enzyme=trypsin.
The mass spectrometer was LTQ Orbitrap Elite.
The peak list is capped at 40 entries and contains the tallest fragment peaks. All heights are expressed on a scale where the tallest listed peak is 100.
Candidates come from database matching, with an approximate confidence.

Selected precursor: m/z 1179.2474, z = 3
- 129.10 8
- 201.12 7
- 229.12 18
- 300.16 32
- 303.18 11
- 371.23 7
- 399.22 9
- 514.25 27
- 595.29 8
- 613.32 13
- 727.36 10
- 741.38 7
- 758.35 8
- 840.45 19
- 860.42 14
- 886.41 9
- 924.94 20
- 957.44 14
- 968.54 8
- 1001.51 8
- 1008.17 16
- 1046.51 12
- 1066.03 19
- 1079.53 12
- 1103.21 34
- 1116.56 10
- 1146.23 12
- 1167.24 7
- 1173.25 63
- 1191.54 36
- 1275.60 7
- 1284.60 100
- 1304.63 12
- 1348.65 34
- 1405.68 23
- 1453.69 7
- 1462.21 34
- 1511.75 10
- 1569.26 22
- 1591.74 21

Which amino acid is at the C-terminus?
Arginine, written R.

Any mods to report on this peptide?
Yes, as follows: deamidation on N16.

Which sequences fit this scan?
VEAVDVNLKPASTFTN[Deamidated]EKGETISFAQYYEQR (0.95)

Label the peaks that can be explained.
y2 = 303.18 | y4 = 595.29 | y5 = 758.35 | y6 = 886.41 | y7 = 957.44 | y9 = 1191.54 | y10 = 1304.63 | y11 = 1405.68 | y13 = 1591.74 | y14^2 = 860.42 | y15^2 = 924.94 | y22^2 = 1284.60 | y23^2 = 1348.65 | y25^2 = 1462.21 | y26^2 = 1511.75 | y27^2 = 1569.26 | y28^3 = 1079.53 | y29^3 = 1103.21 | y30^3 = 1146.23 | b2 = 229.12 | b3 = 300.16 | b4 = 399.22 | b5 = 514.25 | b6 = 613.32 | b7 = 727.36 | b8 = 840.45 | b9 = 968.54 | b19^2 = 1001.51 | b20^2 = 1066.03 | b21^2 = 1116.56 | y22-H2O^2 = 1275.60 | y25-NH3^2 = 1453.69 | a2 = 201.12 | a4 = 371.23 | precursor-H2O^3 = 1173.25